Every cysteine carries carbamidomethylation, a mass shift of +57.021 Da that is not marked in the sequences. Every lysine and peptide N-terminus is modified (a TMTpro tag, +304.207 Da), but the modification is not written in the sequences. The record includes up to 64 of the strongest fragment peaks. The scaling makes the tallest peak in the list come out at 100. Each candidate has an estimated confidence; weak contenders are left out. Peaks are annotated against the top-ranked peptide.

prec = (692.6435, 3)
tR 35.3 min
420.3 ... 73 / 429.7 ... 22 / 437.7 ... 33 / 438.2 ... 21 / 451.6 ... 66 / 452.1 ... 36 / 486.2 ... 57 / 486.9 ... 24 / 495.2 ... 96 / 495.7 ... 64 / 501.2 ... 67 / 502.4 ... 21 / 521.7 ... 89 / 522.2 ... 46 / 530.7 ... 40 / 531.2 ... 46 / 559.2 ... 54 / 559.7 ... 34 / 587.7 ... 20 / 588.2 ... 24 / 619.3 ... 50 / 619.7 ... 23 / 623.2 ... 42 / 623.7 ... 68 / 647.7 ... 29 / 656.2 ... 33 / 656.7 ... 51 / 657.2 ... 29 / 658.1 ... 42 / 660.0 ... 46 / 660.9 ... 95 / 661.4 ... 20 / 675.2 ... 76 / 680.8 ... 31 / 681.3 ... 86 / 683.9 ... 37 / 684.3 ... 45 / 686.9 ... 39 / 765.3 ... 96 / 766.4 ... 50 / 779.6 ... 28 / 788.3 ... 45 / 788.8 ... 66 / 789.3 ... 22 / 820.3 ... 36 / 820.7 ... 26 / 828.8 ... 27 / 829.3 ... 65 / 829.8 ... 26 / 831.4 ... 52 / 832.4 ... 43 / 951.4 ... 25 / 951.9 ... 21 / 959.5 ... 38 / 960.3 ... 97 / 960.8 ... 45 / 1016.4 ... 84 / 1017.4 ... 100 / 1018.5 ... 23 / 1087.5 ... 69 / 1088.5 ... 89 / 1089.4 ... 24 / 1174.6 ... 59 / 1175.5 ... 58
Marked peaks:
420.3: b1
438.2: y13^3
495.2: b6^2
501.2: y3
530.7: b7^2
587.7: y12^2 or b9^2
623.2: b10^2
656.7: y13^2
765.3: b4
766.4: b4 isotope
779.6: b14-18^2
788.3: b14^2
828.8: y16^2
831.4: y7
951.4: b16^2
959.5: y9
1016.4: y10
1087.5: y11
1174.6: y12 or b9
Leading candidate: DCGQHSAGGAGSADYYR, 99%
PTMs: only the fixed ones; Elemental formula: C79[13C]7H127N25[15N]2O31S; Monoisotopic mass: 2074.9088 Da; Precursor error: -0.0 ppm; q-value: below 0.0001; Protein: Glucanase (KY5_5533c, A0A291QFS1); Organism: Streptomyces formicae

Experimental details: The sample material stems from Streptomyces formicae. Recorded for this sample: material: whole-cell biomass; medium: SFM agar; time: 5 days growth. Proteolysis was carried out with trypsin. Fragmentation: CID; instrument: Orbitrap Eclipse. Expect fragment mass errors of up to 0.5 m/z.